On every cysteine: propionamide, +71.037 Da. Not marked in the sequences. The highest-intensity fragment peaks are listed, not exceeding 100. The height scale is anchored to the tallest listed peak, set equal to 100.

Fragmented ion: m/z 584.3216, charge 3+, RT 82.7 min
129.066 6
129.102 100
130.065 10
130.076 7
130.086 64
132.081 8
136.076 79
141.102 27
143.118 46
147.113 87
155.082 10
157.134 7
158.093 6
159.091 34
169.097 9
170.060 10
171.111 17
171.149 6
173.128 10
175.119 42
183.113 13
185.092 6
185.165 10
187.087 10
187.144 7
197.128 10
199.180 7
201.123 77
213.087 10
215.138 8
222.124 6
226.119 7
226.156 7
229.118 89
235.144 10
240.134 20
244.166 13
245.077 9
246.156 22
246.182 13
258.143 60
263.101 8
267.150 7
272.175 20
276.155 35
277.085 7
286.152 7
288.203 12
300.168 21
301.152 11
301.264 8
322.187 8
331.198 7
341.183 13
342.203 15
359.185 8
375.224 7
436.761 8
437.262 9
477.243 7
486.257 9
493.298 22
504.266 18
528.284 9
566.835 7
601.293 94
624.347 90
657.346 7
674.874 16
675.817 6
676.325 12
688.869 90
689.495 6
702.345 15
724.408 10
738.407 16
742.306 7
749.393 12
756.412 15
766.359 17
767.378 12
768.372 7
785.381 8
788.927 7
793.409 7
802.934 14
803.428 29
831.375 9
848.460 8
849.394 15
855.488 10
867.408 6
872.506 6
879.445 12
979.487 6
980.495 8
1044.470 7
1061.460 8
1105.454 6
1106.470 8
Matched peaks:
129.10	y_1-H2O
130.09	y_1-NH3
136.08	Imm-Y
147.11	y_1
173.13	internal TV-CO
183.11	internal TV-H2O
201.12	internal TV
229.12	internal EV
245.08	internal DE
258.14	y_2-H2O
263.10	internal FD
276.16	y_2
375.22	y_3
436.76	b_7++
437.26	b_7++ 13C
486.26	y_4-H2O
493.30	b_8++
504.27	y_4
566.84	b_9++
624.35	b_10++
657.35	b_5-NH3
688.87	b_11++
738.41	b_12++
756.41	b_6-NH3
766.36	y_6
788.93	y_13-H2O++
855.49	b_7-NH3
872.51	b_7
879.45	y_7
Match: RRPYTVVLFDEVEK
Confidence: 99%
Modified residues: none; Error: +0.9 ppm; Bonds covered: 7 of 13; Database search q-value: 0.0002; Observed mass: 1749.943 Da; Order not shown by the fragments: R1-V7

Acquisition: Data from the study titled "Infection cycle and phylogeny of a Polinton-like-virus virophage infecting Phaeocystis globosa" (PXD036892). The digesting enzyme was trypsin. Fragmentation: HCD.